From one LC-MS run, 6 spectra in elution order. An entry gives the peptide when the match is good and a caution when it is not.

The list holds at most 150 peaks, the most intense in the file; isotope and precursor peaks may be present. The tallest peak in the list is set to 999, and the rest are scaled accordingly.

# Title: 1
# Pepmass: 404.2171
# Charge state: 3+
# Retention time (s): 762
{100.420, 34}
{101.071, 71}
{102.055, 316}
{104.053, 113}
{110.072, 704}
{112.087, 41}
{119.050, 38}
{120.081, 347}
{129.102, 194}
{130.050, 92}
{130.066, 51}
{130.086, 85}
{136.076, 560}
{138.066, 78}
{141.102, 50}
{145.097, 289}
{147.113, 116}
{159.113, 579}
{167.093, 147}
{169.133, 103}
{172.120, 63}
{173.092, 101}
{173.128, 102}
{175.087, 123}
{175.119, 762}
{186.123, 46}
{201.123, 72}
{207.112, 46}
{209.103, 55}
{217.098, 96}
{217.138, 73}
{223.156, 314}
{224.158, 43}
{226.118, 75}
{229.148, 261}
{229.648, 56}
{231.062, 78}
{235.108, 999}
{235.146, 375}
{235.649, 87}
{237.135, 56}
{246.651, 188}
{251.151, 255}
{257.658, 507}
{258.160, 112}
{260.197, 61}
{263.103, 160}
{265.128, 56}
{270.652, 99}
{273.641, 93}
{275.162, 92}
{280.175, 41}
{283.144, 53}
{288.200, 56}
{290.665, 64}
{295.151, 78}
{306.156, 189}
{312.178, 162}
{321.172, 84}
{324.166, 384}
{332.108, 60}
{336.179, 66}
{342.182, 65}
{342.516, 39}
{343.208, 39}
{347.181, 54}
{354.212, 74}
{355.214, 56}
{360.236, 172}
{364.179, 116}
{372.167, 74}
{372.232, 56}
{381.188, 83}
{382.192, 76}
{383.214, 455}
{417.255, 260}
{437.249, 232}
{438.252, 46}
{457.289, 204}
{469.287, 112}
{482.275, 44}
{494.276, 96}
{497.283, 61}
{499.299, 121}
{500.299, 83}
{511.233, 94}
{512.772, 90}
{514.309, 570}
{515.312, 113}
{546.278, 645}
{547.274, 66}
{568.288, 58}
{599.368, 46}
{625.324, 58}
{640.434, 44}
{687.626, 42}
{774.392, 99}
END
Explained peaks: 175.119 y1 +R, 360.236 y2 +K[+57.0215], 417.255 y3 +G, 514.309 y4 +P, 257.658 y4++, 774.392 y6 +ME, 512.772 y8++ +HI, 342.182 y8+++, 324.166 b3 +SVH, 437.249 b4 +I, 568.288 b5 +M, 343.208 y2-NH3, 497.283 y4-NH3, 306.156 b3-H2O, 159.113 a2, 382.192 internal HIM, 511.233 internal HIME, 102.055 imm. E, 104.053 imm. M, 110.072 imm. H, 112.087 imm. R-NH3, 258.160 y4++ iso1, 342.516 y8+++ iso1, 438.252 b4 iso1, 515.312 y4 iso1
Best hit: SVHIMEPGK[+57.0215]R (prob. 75%)

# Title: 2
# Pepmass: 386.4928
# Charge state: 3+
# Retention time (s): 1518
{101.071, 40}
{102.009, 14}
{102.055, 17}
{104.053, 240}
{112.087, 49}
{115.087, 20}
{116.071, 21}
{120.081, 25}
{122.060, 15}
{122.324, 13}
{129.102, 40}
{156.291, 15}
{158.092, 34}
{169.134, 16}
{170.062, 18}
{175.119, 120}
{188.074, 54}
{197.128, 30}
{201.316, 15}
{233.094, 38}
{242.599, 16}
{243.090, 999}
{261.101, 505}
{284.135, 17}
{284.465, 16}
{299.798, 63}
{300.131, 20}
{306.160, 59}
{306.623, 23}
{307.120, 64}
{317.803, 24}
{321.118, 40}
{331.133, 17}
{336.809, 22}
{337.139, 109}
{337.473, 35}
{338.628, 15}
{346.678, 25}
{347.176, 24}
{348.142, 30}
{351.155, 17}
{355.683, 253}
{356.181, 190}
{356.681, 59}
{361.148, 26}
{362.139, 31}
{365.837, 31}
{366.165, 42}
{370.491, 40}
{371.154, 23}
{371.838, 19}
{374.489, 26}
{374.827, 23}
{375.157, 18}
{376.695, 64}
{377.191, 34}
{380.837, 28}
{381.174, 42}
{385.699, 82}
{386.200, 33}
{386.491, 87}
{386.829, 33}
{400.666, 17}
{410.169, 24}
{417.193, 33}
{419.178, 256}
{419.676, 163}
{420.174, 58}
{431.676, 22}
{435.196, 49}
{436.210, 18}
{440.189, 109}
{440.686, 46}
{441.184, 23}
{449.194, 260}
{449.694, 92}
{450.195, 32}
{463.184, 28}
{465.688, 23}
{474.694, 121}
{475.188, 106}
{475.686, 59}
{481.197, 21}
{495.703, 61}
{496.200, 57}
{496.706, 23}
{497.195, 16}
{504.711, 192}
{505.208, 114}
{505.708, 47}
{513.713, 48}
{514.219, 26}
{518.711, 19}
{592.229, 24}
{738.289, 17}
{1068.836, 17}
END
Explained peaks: 175.119 y1 +R, 306.160 y2 +M, 435.196 y3 +E, 400.666 y6++ +VVE[+37.9469], 449.194 y7++ +P, 299.798 y7+++, 513.713 y8++ +E, 158.092 y1-NH3, 417.193 y3-H2O, 440.189 y7-H2O++, 504.711 y8-H2O++, 233.094 a2, 386.491 p+++, 463.184 internal PVVE[+37.9469], 592.229 internal PVVE[+37.9469]E, 102.055 imm. E, 104.053 imm. M, 112.087 imm. R-NH3, 300.131 y7+++ iso1, 386.829 p+++ iso1, 449.694 y7++ iso1, 450.195 y7++ iso2, 505.208 y8-H2O++ iso1, 505.708 y8-H2O++ iso2, 514.219 y8++ iso1
Best hit: MEPVVEEMR and a calcium ion in place of two protons (+37.947 Da), position not fixed by the fragments (prob. 90%)

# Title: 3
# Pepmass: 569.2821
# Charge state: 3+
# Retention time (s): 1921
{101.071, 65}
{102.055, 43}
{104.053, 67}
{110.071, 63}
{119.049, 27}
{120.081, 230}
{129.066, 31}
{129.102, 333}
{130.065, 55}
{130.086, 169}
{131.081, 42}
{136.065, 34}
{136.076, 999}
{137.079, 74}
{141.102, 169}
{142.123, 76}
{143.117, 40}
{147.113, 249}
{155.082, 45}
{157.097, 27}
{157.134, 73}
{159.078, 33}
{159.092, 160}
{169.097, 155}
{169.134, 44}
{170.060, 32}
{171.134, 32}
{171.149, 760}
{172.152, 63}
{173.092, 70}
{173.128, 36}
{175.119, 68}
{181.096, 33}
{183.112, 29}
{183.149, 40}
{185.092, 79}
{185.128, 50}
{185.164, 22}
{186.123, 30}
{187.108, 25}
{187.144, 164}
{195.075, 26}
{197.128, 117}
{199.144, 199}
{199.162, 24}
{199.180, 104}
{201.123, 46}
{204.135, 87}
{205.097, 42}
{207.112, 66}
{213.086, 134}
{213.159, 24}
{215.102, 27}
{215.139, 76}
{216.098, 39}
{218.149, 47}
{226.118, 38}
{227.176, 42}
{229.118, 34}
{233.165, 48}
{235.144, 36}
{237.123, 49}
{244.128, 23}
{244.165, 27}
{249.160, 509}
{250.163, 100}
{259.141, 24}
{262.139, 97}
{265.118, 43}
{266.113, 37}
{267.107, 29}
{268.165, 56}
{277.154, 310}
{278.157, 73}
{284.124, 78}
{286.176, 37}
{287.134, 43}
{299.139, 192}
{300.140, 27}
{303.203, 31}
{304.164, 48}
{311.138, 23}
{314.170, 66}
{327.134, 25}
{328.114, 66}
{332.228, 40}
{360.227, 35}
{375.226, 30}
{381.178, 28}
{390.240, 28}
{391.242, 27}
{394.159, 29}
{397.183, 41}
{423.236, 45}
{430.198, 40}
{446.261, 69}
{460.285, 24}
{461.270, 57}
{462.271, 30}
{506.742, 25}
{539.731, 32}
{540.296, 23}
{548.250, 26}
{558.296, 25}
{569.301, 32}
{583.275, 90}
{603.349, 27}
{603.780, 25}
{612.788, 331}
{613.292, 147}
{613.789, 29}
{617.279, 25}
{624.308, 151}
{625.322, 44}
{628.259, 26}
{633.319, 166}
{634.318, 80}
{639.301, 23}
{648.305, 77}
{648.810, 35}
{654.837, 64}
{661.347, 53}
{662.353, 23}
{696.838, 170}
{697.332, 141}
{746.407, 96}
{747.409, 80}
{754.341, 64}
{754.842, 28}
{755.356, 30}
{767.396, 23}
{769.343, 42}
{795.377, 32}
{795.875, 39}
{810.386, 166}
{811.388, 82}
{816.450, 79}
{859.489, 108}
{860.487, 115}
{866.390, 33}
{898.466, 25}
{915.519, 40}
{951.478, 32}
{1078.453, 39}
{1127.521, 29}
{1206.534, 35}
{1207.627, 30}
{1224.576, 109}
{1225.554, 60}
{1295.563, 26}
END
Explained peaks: 147.113 y1 +K, 262.139 y2 +D, 375.226 y3 +L, 446.261 y4 +A, 661.347 y6 +SQ, 506.742 y9++ +D[+21.9819]LT, 1127.521 y10 +D, 1224.576 y11 +P, 612.788 y11++, 648.305 y12++ +A, 696.838 y13++ +P, 754.341 y14++ +D, 199.144 b2 +VV, 314.170 b3 +D, 129.102 y1-H2O, 130.086 y1-NH3, 244.128 y2-H2O, 603.780 y11-H2O++, 639.301 y12-H2O++, 795.377 y15-NH3++, 171.149 a2, 286.176 a3, 284.124 internal DPA, 287.134 internal SQA, 381.178 internal DPAP, 101.071 imm. Q, 172.152 a2 iso1, 613.292 y11++ iso1, 613.789 y11++ iso2, 648.810 y12++ iso1, 662.353 y6 iso1, 754.842 y14++ iso1, 795.875 y15-NH3++ iso1
Best hit: VVDPAPDDLTSQALDK, carrying a sodium ion in place of a proton (+21.982 Da) at an undetermined site (prob. 90%)

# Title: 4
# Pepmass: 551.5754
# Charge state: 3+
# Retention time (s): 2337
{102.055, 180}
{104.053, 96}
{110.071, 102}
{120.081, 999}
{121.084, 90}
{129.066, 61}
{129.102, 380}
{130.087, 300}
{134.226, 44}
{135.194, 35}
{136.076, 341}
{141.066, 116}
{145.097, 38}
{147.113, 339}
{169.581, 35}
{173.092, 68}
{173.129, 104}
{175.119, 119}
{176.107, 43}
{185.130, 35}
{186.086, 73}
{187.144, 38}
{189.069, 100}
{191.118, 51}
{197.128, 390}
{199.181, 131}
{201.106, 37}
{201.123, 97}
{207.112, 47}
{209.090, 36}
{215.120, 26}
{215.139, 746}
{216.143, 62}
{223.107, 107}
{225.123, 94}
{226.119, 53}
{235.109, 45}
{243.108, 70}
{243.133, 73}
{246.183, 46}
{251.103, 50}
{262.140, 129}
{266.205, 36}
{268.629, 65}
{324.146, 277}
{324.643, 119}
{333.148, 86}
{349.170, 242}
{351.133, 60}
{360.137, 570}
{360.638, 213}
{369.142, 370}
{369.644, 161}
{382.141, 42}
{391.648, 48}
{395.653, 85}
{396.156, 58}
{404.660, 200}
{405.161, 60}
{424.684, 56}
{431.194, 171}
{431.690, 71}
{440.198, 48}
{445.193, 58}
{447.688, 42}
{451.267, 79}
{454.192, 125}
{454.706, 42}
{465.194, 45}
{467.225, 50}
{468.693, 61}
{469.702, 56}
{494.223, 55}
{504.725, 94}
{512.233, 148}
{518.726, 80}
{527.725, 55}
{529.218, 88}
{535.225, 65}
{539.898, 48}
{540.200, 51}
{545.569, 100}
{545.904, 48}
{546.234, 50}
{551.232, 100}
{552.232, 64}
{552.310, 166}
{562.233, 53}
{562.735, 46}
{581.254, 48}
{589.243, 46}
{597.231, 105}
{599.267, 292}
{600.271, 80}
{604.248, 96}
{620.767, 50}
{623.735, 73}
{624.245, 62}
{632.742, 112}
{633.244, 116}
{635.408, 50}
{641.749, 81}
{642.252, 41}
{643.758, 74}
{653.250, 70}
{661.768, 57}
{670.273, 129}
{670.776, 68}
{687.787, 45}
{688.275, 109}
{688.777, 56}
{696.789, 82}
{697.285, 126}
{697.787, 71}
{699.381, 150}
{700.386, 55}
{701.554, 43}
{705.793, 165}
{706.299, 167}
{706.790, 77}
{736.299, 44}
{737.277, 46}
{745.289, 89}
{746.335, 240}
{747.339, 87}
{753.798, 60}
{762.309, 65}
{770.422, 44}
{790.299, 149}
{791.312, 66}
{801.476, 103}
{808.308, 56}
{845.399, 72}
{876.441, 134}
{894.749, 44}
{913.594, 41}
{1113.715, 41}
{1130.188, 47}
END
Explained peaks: 147.113 y1 +K, 262.140 y2 +D, 349.170 y3 +S, 512.233 y4 +Y, 599.267 y5 +S, 746.335 y6 +F, 845.399 y7 +V, 670.273 y12++, 705.793 y13++ +A, 243.133 b2 +EL, 737.277 b7, 808.308 b8 +A, 129.102 y1-H2O, 130.087 y1-NH3, 494.223 y4-H2O, 581.254 y5-H2O, 604.248 y11-H2O++, 661.768 y12-NH3++, 696.789 y13-H2O++, 697.285 y13-NH3++, 225.123 b2-H2O, 467.225 b5-H2O, 790.299 b8-H2O, 102.055 a1, 215.139 a2, 545.569 p-H2O+++, 186.086 internal AN, 207.112 internal FS-CO, 223.107 internal SY-CO, 235.109 internal FS, 243.108 internal ANG, 251.103 internal SY, 120.081 imm. F, 136.076 imm. Y, 121.084 imm. F iso1, 216.143 a2 iso1, 545.904 p-H2O+++ iso1, 546.234 p-H2O+++ iso2, 600.271 y5 iso1, 670.776 y12++ iso1, 697.787 y13-NH3++ iso1, 706.299 y13++ iso1, 747.339 y6 iso1
Best hit: ELANGVDAVFSYSDK with a calcium ion in place of two protons (+37.947 Da) (unlocalised) (prob. 90%)

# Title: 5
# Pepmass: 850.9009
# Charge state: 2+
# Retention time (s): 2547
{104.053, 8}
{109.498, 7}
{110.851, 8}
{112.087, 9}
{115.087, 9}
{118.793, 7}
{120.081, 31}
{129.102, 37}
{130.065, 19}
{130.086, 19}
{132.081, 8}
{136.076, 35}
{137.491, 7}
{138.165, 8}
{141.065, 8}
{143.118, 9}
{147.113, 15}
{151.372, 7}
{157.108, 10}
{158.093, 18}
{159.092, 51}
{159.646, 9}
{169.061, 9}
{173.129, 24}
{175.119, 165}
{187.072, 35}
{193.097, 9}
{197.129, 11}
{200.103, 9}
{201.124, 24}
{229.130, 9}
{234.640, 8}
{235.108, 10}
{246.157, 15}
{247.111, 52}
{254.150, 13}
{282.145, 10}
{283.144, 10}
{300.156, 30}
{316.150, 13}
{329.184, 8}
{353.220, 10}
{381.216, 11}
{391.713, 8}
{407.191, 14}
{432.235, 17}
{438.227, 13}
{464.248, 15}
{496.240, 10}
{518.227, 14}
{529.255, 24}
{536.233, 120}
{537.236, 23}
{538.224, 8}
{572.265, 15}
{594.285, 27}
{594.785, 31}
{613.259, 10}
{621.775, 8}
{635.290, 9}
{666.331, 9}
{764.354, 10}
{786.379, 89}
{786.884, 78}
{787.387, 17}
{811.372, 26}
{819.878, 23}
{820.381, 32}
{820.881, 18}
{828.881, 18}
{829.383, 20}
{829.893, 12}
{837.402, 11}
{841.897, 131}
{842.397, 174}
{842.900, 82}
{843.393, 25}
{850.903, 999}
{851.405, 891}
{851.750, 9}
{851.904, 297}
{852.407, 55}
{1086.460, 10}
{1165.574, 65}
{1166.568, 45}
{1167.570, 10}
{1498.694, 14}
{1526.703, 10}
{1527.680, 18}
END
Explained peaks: 175.119 y1 +R, 246.157 y2 +A, 432.235 y3 +W, 837.402 y6 +YQN, 1165.574 y9 +INT, 786.379 y13++, 187.072 b2 +EG, 300.156 b3 +L, 536.233 b5 +VD[+21.9819], 1526.703 b13, 157.108 y1-H2O, 158.093 y1-NH3, 229.130 y2-NH3, 529.255 y4-NH3, 820.381 y6-NH3, 169.061 b2-H2O, 282.145 b3-H2O, 381.216 b4-H2O, 518.227 b5-H2O, 1498.694 a13, 841.897 p-H2O++, 842.397 p-NH3++, 850.903 p++, 329.184 internal INT, 407.191 internal GLVD[+21.9819], 112.087 imm. R-NH3, 136.076 imm. Y, 159.092 imm. W, 537.236 b5 iso1, 786.884 y13++ iso1, 787.387 y13++ iso2, 842.900 p-NH3++ iso1, 851.405 p++ iso1, 851.904 p++ iso2, 852.407 p++ iso3, 1166.568 y9 iso1, 1167.570 y9 iso2
Best hit: EGLVDINTYQNWAR, carrying a sodium ion in place of a proton (+21.982 Da) at an undetermined site (prob. 90%)

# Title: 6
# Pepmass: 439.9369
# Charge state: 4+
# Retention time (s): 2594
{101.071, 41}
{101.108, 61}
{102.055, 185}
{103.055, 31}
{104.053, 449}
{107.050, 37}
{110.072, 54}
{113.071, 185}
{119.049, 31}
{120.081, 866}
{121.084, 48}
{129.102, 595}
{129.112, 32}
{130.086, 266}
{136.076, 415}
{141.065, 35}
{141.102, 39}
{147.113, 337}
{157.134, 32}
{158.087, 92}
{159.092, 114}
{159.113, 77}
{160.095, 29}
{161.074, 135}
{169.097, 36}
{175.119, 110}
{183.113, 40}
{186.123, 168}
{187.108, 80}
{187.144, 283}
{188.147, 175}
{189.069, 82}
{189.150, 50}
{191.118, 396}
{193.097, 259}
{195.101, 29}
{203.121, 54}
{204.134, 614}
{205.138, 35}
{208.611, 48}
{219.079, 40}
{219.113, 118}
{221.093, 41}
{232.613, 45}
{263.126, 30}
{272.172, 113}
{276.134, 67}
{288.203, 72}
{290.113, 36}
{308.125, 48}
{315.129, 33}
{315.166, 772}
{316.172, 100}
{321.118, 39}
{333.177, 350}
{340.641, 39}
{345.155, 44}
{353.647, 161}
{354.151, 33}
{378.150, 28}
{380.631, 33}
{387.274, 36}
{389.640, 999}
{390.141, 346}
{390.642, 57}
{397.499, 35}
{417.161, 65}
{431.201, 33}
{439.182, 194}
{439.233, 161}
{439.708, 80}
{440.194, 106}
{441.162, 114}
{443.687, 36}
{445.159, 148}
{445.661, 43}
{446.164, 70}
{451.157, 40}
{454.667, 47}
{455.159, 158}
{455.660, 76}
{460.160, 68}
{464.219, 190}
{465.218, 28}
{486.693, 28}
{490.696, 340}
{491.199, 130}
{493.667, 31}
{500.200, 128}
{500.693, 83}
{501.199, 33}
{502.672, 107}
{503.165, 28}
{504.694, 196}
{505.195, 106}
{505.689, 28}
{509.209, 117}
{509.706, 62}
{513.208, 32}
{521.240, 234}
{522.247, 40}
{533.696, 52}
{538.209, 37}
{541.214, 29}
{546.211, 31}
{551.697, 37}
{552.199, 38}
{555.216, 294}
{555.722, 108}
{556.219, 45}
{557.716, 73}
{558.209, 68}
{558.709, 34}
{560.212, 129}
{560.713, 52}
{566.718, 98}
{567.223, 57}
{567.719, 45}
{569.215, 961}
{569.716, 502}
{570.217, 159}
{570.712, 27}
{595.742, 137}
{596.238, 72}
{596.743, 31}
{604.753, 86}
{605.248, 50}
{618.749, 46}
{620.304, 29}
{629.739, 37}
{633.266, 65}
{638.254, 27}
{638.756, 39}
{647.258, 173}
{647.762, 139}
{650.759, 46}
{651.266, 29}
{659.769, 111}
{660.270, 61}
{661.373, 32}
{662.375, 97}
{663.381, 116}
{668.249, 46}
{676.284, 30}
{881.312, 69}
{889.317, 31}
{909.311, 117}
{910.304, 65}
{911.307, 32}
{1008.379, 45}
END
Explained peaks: 147.113 y1 +K, 204.134 y2 +G, 333.177 y3 +E, 464.219 y4 +M, 232.613 y4++, 521.240 y5 +G, 620.304 y6 +V, 566.718 y10++, 659.769 y12++ +SV, 219.113 b2 +AF, 276.134 b3 +G, 909.311 b8, 1008.379 b9 +V, 129.102 y1-H2O, 130.086 y1-NH3, 186.123 y2-H2O, 187.108 y2-NH3, 315.166 y3-H2O, 158.087 y3-H2O++, 557.716 y10-H2O++, 558.209 y10-NH3++, 650.759 y12-H2O++, 191.118 a2, 881.312 a8, 161.074 internal GM-CO, 189.069 internal GM, 193.097 internal GY-CO, 221.093 internal GY, 290.113 internal GYS-H2O, 308.125 internal GYS, 101.108 imm. K, 102.055 imm. E, 104.053 imm. M, 120.081 imm. F, 136.076 imm. Y, 121.084 imm. F iso1, 205.138 y2 iso1, 316.172 y3-H2O iso1, 465.218 y4 iso1, 522.247 y5 iso1, 558.709 y10-NH3++ iso1, 567.223 y10++ iso1, 651.266 y12-H2O++ iso1, 660.270 y12++ iso1
Best hit: AFGYSVDMVEVGMEGK and a calcium ion in place of two protons (+37.947 Da), position not fixed by the fragments (prob. 90%)

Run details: Species sampled: Salmo salar. The sample: material: blood serum. Protein digestion was performed with trypsin. The mass spectrometer used was Q Exactive, with HCD as the fragmentation method.